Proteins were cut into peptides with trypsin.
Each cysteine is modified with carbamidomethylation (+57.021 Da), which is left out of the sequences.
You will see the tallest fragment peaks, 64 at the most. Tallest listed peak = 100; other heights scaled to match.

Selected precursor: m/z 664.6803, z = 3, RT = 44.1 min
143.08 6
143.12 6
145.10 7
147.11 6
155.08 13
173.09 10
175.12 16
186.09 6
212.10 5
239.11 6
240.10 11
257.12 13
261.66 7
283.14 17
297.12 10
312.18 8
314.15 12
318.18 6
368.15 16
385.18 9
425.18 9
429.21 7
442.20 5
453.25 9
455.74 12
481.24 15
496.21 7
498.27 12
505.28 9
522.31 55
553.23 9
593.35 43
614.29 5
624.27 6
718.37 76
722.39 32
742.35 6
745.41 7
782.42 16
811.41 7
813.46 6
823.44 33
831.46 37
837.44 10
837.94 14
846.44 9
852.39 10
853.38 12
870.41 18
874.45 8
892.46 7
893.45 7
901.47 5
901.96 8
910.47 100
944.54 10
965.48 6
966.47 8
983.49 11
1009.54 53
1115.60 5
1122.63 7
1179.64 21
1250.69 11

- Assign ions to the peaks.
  [(910.47, "y8"), (522.31, "y4"), (1009.54, "y9"), (593.35, "y5"), (823.44, "y7"), (722.39, "y6"), (1179.64, "y11"), (870.41, "b9"), (283.14, "b3-18"), (175.12, "y1"), (782.42, "y15^2"), (837.94, "y16-17^2"), (257.12, "internal-QQ"), (155.08, "b2-18"), (314.15, "internal-QQG"), (455.74, "y8^2"), (853.38, "b9-17"), (983.49, "b10"), (1250.69, "y12"), (852.39, "b9-18"), (173.09, "b2"), (837.44, "y16-18^2"), (846.44, "y16^2"), (505.28, "y9^2"), (385.18, "internal-GQQA"), (901.96, "y17-17^2"), (966.47, "b10-17"), (312.18, "y2"), (261.66, "y4^2"), (892.46, "y8-18"), (429.21, "b4"), (145.10, "a2"), (1122.63, "y10"), (893.45, "y8-17"), (965.48, "b10-18"), (186.09, "internal-QG"), (742.35, "b7"), (901.47, "y17-18^2"), (442.20, "internal-QQGQ"), (614.29, "b6")]

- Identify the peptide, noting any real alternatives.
  ATQQGQQAGIVSTEAPIHR - 0.99